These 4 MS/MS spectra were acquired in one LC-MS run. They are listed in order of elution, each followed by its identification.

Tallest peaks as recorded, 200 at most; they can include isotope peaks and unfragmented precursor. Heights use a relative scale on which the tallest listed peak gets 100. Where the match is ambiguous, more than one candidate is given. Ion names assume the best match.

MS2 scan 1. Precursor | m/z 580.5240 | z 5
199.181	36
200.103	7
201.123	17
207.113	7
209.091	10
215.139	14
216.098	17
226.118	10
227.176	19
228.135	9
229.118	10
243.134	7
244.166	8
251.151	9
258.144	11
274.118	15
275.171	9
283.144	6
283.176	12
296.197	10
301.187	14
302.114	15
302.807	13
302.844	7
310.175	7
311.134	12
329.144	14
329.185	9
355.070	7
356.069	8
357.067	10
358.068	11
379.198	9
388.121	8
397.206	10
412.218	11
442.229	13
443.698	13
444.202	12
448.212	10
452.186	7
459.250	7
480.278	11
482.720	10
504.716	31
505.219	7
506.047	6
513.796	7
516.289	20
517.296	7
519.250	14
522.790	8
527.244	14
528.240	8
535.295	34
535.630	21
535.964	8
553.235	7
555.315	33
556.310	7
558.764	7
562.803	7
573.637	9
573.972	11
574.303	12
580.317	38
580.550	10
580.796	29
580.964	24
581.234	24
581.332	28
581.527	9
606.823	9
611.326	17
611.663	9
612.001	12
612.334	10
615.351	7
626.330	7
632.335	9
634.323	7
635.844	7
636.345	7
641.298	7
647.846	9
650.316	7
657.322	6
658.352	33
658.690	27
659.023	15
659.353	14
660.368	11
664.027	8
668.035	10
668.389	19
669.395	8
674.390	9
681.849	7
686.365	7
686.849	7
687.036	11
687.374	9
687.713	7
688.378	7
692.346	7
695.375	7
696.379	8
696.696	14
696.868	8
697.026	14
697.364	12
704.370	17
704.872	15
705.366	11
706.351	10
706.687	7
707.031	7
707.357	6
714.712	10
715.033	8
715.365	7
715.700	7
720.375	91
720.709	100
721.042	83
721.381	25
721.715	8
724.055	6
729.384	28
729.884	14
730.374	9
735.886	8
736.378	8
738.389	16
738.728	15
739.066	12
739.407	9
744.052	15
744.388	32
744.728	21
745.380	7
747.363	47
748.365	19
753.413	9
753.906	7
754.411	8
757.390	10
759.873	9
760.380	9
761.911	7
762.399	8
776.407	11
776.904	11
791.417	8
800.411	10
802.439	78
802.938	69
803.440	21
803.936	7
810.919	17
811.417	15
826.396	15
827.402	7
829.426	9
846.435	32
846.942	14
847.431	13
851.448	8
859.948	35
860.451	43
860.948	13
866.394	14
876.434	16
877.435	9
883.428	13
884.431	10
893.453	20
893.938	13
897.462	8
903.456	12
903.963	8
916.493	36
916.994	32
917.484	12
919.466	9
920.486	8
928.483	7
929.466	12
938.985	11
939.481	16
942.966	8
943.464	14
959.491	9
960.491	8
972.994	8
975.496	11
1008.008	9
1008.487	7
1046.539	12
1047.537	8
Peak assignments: a2 at 199.181, int(TGG) at 216.098, b2 at 227.176, int(GGI) at 228.135, int(VPV) at 296.197, y2 at 310.175, int(EAQ-H2O) at 311.134, int(EAQ) at 329.144, int(LEAQ) at 442.229, y4 at 480.278, y14 3+ at 535.295, y14 3+ isotope at 535.630, y14 3+ 2nd isotope at 535.964, b5 at 555.315, y15 3+ at 573.637, y15 3+ isotope at 573.972, y15 3+ 2nd isotope at 574.303, y16 3+ at 611.326, y16 3+ isotope at 611.663, y16 3+ 2nd isotope at 612.001, y16 3+ 3rd isotope at 612.334, y11 2+ at 635.844, y11 2+ isotope at 636.345, y18 3+ at 668.035, b6 at 668.389, b6 isotope at 669.395, y19 3+ at 687.036, y19 3+ isotope at 687.374, y19 3+ 2nd isotope at 687.713, y12-H2O 2+ at 695.375, y12 2+ at 704.370, y12 2+ isotope at 704.872, y21 3+ at 744.388, y21 3+ isotope at 744.728, y13 2+ at 753.906, y13 2+ isotope at 754.411, y7 at 791.417, y14 2+ at 802.439, y14 2+ isotope at 802.938, y14 2+ 2nd isotope at 803.440, y14 2+ 3rd isotope at 803.936, y15-NH3 2+ at 851.448, y15 2+ at 859.948, y15 2+ isotope at 860.451, y15 2+ 2nd isotope at 860.948, y16 2+ at 916.493, y16 2+ isotope at 916.994
Likeliest peptide: LLEAQIATGGIIDPVHSHRVPVDVAYK
Confidence: 0.90
Not ruled out: none close
Modifications: none; Theoretical neutral mass: 2897.5763 Da; Mass error: +2.5 ppm; Protein's organism: Mus musculus

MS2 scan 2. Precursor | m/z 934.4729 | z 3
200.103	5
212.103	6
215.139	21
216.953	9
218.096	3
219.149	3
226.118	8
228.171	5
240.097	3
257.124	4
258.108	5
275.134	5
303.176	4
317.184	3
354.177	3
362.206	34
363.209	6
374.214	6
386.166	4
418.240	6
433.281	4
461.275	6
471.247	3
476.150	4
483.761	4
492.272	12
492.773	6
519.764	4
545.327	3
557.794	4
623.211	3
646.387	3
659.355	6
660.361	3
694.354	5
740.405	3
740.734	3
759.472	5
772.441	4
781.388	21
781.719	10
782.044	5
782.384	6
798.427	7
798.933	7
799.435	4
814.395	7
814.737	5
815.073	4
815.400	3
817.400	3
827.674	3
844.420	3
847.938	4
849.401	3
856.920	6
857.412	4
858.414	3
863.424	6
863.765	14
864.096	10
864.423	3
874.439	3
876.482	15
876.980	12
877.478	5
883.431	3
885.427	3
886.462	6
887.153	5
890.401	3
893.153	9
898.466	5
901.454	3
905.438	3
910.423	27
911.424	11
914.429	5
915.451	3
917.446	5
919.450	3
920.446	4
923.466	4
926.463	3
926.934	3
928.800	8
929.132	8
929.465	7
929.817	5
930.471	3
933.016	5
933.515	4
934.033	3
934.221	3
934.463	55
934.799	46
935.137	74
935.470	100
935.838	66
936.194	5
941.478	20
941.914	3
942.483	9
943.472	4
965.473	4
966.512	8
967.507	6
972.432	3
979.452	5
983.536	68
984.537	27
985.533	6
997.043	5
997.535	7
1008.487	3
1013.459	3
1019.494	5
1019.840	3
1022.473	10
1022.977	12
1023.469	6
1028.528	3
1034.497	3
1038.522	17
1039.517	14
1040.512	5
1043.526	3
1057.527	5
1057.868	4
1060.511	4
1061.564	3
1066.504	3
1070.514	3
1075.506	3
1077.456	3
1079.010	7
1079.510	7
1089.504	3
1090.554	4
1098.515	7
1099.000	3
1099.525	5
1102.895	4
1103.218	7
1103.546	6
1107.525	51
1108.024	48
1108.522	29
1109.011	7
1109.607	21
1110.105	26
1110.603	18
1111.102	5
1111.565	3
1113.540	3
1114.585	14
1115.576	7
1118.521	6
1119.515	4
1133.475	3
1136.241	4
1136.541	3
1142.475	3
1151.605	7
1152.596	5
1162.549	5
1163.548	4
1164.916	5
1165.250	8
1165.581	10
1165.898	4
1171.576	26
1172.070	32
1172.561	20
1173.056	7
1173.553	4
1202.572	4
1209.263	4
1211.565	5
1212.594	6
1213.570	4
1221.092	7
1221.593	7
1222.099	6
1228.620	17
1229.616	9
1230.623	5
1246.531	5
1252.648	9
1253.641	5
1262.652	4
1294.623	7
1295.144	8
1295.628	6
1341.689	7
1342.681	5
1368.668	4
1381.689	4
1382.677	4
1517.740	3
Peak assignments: b2 at 215.139, b3 at 362.206, b3 isotope at 363.209, y4 at 418.240, a4 at 433.281, b4 at 461.275, y9 2+ at 519.764, b6 at 646.387, y6 at 694.354, b7 at 759.472, y7 at 781.388, b15-NH3 2+ at 817.400, y15 2+ at 856.920, y16-NH3 2+ at 905.438, y8 at 910.423, y8 isotope at 911.424, p-NH3 3+ at 928.800, p-NH3 3+ isotope at 929.132, p-NH3 3+ 2nd isotope at 929.465, y18-NH3 2+ at 1013.459, y9 at 1038.522, y9 isotope at 1039.517, y9 2nd isotope at 1040.512, y20-NH3 2+ at 1098.515, y10 at 1151.605, y21-NH3 2+ at 1162.549, b22-NH3 2+ at 1212.594, b22 2+ at 1221.092, b22 2+ isotope at 1221.593, b22 2+ 2nd isotope at 1222.099, y11 at 1252.648, y11 isotope at 1253.641, y24-H2O 2+ at 1341.689, y12 at 1381.689
Likeliest peptide: TLFVKGLSENTTEETLKESFEGSVR
Confidence: 0.90
Not ruled out: none close
Modifications: none; Theoretical neutral mass: 2800.4131 Da; Mass error: -5.8 ppm; Protein's organism: Mus musculus

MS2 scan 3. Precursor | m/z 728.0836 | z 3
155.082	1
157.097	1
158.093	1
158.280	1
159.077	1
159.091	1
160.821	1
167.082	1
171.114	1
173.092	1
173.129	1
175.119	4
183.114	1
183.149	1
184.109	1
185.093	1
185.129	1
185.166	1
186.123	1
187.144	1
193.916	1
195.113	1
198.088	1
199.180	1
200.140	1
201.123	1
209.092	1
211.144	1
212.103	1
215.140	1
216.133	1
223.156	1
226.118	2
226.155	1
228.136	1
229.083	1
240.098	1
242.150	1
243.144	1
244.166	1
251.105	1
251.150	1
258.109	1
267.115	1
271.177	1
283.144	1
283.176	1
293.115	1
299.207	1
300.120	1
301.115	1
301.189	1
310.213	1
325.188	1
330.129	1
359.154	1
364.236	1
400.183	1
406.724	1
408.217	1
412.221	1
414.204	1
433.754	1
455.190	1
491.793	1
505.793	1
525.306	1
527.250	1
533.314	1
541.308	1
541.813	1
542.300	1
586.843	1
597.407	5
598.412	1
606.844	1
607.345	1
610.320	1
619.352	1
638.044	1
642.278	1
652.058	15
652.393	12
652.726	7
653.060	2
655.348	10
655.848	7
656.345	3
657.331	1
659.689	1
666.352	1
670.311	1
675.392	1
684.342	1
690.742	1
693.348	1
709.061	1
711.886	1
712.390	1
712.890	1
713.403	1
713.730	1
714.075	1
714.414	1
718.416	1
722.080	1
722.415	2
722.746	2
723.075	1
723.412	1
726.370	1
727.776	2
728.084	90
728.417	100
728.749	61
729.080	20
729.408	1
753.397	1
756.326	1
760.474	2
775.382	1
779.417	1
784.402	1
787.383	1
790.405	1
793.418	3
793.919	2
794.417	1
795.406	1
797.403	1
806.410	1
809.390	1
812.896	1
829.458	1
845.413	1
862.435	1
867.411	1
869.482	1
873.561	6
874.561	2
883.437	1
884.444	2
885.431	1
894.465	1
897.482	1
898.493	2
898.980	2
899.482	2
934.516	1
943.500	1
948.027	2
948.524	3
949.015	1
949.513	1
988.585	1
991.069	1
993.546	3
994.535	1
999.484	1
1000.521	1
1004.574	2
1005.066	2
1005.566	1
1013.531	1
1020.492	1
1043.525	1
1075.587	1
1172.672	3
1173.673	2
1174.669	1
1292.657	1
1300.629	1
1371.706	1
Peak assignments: int(PS-CO) at 157.097, y1-NH3 at 158.093, int(TG) at 159.077, int(PS-H2O) at 167.082, int(GL) at 171.114, y1 at 175.119, int(PL-CO) at 183.149, int(PS) at 185.093, int(PL) at 211.144, b2 at 229.083, y2-NH3 at 271.177, y5 2+ at 299.207, int(PSD) at 300.120, int(PLV) at 310.213, b3 at 330.129, b7 2+ at 406.724, b9 2+ at 505.793, y10 2+ at 586.843, y5 at 597.407, y5 isotope at 598.412, y17 3+ at 652.058, y17 3+ isotope at 652.393, y17 3+ 2nd isotope at 652.726, y17 3+ 3rd isotope at 653.060, b12 2+ at 655.348, b12 2+ isotope at 655.848, b12 2+ 2nd isotope at 656.345, b13 2+ at 711.886, b13 2+ isotope at 712.390, b13 2+ 2nd isotope at 712.890, p-H2O 3+ at 722.080, p-NH3 3+ at 722.415, p-NH3 3+ isotope at 722.746, p-NH3 3+ 2nd isotope at 723.075, p-NH3 3+ 3rd isotope at 723.412, p 3+ at 728.084, p 3+ isotope at 728.417, p 3+ 2nd isotope at 728.749, p 3+ 3rd isotope at 729.080, y6 at 760.474, b14 2+ at 793.418, b14 2+ isotope at 793.919, b14 2+ 2nd isotope at 794.417, b7-NH3 at 795.406, y7 at 873.561, y7 isotope at 874.561, b16 2+ at 898.493, b17 2+ at 948.027, b17 2+ isotope at 948.524, y8 at 988.585, b9-NH3 at 993.546, b18 2+ at 1004.574, y10 at 1172.672, y10 isotope at 1173.673, y10 2nd isotope at 1174.669, b12-NH3 at 1292.657
Likeliest peptide: [Acetyl]-ADTGLRRVVPSDLYPLVLR
Confidence: 0.99
Not ruled out: none close
Modifications: acetylation on the N-terminus; Theoretical neutral mass: 2181.2270 Da; Mass error: +0.9 ppm; Protein's organism: Mus musculus

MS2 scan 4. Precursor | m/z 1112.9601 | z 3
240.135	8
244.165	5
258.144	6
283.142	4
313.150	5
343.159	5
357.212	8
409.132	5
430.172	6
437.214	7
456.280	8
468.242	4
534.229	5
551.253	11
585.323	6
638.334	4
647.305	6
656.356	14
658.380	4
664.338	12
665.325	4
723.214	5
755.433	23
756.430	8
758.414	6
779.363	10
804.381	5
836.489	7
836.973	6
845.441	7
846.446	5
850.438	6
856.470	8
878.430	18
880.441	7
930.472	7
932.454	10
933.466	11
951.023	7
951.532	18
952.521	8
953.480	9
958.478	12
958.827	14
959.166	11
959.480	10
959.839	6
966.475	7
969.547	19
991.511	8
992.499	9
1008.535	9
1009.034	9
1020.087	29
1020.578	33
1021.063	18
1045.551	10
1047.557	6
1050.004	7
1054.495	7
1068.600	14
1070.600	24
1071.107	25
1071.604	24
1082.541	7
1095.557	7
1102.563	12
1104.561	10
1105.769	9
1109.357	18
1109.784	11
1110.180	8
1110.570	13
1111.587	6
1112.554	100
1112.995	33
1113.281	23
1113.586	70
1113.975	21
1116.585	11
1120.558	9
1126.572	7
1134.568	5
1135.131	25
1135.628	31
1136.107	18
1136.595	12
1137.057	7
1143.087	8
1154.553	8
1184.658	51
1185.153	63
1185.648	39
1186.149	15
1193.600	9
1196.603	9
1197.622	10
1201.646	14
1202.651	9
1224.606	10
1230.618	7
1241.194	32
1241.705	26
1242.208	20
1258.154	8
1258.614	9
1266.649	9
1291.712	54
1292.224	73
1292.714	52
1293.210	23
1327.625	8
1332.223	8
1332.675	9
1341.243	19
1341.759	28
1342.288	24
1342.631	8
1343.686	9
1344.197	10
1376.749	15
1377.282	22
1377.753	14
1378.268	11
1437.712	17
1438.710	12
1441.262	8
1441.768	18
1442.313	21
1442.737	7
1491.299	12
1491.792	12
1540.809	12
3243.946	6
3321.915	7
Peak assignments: b2-H2O at 240.135, b2 at 258.144, b3 at 357.212, b4 at 456.280, b5 at 585.323, b6 at 656.356, b7 at 755.433, b7 isotope at 756.430, b8 at 856.470, b9-H2O at 951.532, b9-NH3 at 952.521, b9 at 969.547, y19 2+ at 1020.087, y20 2+ at 1070.600, y20 2+ isotope at 1071.107, y20 2+ 2nd isotope at 1071.604, y21 2+ at 1135.131, y21 2+ isotope at 1135.628, y22 2+ at 1184.658, y22 2+ isotope at 1185.153, y22 2+ 2nd isotope at 1185.648, y22 2+ 3rd isotope at 1186.149, y23 2+ at 1241.194, y23 2+ isotope at 1241.705, y23 2+ 2nd isotope at 1242.208, y24 2+ at 1291.712, y24 2+ isotope at 1292.224, y24 2+ 2nd isotope at 1292.714, y24 2+ 3rd isotope at 1293.210, y25-H2O 2+ at 1332.223, y25 2+ at 1341.243, y26 2+ at 1376.749
Likeliest peptide: KEVVEAVTIVETPPMVVVGIVGYVETPRGLR
Confidence: 0.90
Not ruled out: none close
Modifications: none; Theoretical neutral mass: 3335.8527 Da; Mass error: +1.7 ppm; Protein's organism: Mus musculus

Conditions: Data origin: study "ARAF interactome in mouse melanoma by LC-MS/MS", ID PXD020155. Species sampled: Mus musculus. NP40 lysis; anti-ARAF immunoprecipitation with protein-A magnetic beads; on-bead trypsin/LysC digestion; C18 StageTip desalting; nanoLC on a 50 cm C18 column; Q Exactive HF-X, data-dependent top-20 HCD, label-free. Conditions of this sample: strain: NRAS-mutated mouse melanoma cells; material: cultured melanoma cells; medium: HAM F-12 with 10% fetal bovine serum; extract: anti-ARAF immunoprecipitation, on-bead tryptic digest. The protein sample was treated with trypsin for digestion. The measurements used Q Exactive HF-X as the mass spectrometer and HCD for fragmentation.